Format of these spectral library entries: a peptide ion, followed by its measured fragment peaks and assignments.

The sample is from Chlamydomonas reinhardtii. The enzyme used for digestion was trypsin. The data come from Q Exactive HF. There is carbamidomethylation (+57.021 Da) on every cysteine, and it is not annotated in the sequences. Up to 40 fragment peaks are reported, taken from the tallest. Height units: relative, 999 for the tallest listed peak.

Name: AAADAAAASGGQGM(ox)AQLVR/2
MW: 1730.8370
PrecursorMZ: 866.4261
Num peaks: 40
214.119 33 b3
258.109 59 internal AAD
285.156 36 internal AAAA
329.146 134 b4
355.161 82
372.188 40 a5
382.170 60 b5-H2O
387.271 32 y3
400.183 165 b5
426.199 87
443.225 31 a6
453.208 61 b6-H2O
471.220 153 b6
497.238 45
515.331 31 y4
524.248 35 b7-H2O
542.257 121 b7
586.368 53 y5
726.425 102 y7-CH4SO
790.425 78 y7
854.483 50 y8-CH4SO
911.505 170 y9-CH4SO
918.481 39 y8
968.527 553 y10-CH4SO
975.500 117 y9
1032.527 336 y10
1037.533 44
1055.559 999 y11-CH4SO
1101.540 37 y11-H2O
1108.590 71
1119.558 603 y11
1126.596 935 y12-CH4SO
1179.615 36
1190.597 516 y12
1197.635 900 y13-CH4SO
1243.621 44 y13-H2O
1261.633 483 y13
1268.671 472 y14-CH4SO
1332.668 207 y14
1339.710 104 y15-CH4SO
Chance of being right: 0.99